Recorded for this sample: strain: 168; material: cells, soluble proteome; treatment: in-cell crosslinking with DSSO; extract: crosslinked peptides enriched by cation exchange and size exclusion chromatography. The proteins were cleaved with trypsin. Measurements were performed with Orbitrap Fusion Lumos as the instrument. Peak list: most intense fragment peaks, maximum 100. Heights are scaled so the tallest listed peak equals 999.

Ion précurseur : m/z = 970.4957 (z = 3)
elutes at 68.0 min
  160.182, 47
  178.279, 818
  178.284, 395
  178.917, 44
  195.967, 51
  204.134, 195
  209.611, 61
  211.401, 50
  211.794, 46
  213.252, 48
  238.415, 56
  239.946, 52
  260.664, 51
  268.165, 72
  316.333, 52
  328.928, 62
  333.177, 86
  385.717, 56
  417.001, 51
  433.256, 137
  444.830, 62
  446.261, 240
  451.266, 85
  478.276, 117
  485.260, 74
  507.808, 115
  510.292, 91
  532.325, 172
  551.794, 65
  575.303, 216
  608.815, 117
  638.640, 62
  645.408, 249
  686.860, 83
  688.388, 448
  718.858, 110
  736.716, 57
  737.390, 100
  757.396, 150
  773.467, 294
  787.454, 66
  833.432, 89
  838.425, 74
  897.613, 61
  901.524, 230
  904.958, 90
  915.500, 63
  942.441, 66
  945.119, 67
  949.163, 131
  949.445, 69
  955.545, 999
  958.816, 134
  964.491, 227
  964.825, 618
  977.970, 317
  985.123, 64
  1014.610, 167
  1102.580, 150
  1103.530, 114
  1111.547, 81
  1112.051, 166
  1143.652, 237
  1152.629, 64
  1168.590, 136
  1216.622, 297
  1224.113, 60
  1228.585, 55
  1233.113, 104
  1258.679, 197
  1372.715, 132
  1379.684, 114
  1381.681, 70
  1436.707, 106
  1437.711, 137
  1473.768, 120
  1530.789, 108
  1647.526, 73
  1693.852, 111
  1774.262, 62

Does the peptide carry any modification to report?
Yes. To report: oxidation on M17.

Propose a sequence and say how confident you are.
RIYVLQQLEDGGTGYNM[Oxidation]PAVLELEGK
Confidence in the match: 99%

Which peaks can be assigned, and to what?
[(204.134, "y2"), (268.165, "internal PAV"), (333.177, "y3"), (385.717, "y7-17^2"), (433.256, "b3"), (446.261, "y4"), (451.266, "b7^2"), (478.276, "y9^2"), (485.260, "internal LELE"), (507.808, "b8^2"), (510.292, "internal PAVLE"), (532.325, "b4"), (551.794, "y10^2"), (575.303, "y5"), (608.815, "y11^2"), (645.408, "b5"), (686.860, "b12^2"), (688.388, "y6"), (718.858, "y13^2"), (737.390, "b13^2"), (773.467, "b6"), (787.454, "y7"), (838.425, "b15-18^2"), (901.524, "b7"), (949.163, "prec-64^3"), (955.545, "y9"), (964.491, "prec-18^3"), (964.825, "prec-17^3"), (977.970, "b17^2"), (1014.610, "b8"), (1102.580, "y10"), (1111.547, "b20^2"), (1112.051, "b20^2 13C"), (1143.652, "b9"), (1152.629, "y11-64"), (1216.622, "y11"), (1258.679, "b10"), (1372.715, "b12"), (1379.684, "y12"), (1436.707, "y13"), (1437.711, "y13 13C"), (1473.768, "b13"), (1530.789, "b14"), (1693.852, "b15")]

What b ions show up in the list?
b3, b4, b5, b6, b7, b8, b9, b10, b12, b13, b14, b15, b17 and b20.